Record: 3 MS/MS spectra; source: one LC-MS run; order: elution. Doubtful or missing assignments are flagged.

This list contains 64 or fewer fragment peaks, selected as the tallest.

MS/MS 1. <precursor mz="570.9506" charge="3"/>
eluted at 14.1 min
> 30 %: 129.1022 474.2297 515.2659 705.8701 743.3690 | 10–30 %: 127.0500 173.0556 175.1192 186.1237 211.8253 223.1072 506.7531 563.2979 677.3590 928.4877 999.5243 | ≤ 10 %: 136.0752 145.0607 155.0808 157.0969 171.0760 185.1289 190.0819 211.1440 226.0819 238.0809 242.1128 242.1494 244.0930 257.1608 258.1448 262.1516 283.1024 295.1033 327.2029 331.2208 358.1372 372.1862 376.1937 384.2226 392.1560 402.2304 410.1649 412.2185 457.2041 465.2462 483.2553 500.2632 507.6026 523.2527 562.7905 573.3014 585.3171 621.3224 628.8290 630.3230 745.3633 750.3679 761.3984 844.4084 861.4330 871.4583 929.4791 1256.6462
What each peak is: -
Sequences that fit: not identified

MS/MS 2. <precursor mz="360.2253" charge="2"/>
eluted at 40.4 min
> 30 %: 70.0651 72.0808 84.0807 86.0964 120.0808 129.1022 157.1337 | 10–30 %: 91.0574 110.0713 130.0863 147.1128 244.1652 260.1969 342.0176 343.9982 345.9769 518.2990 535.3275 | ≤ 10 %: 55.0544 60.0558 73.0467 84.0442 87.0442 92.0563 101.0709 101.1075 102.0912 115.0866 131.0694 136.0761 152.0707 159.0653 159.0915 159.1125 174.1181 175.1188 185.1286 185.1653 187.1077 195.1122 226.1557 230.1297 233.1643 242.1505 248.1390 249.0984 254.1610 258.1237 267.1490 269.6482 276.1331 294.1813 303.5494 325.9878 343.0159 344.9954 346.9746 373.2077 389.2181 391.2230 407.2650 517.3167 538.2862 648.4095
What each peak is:
- 84.0807: imm(K-NH3)
- 86.0964: imm(L/I)
- 101.1075: imm(K)
- 120.0808: imm(F)
- 129.1022: y1-H2O
- 130.0863: y1-NH3
- 147.1128: y1
- 157.1337: a2
- 185.1286: b2
- 242.1505: AGI internal
- 294.1813: y2
- 389.2181: AGIF internal
- 407.2650: y3
- 518.2990: y5-NH3
- 535.3275: y5
Sequences that fit:
  IAAGIFK (0.50)

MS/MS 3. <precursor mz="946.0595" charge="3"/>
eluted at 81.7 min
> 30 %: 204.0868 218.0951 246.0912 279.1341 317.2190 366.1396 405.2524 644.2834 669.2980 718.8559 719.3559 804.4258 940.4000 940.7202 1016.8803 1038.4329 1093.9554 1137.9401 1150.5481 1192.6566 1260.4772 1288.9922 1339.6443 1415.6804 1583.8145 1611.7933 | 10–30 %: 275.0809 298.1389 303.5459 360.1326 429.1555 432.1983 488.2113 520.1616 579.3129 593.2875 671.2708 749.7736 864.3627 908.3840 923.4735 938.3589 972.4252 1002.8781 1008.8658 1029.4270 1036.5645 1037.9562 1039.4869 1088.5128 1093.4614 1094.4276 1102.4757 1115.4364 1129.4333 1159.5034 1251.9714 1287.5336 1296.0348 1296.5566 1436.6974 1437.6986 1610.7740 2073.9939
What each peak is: -
Sequences that fit: not identified

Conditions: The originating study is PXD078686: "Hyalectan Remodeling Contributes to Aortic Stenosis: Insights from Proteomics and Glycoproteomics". The material is from Homo sapiens. Human aortic valve leaflets from heart transplant donors (controls) and from patients with calcific aortic valve disease, the latter split into noncalcified and calcified regions, were profiled by extracellular matrix proteomics to study hyalectan remodelling. This dataset holds the guanidine hydrochloride (core matrisome) extracts. Sample details: material: aortic valve leaflet; extract: 4 M guanidine hydrochloride extract (core matrisome), deglycosylated. Proteolysis: trypsin. Peptides were fragmented with HCD and the spectra were recorded on Q Exactive HF.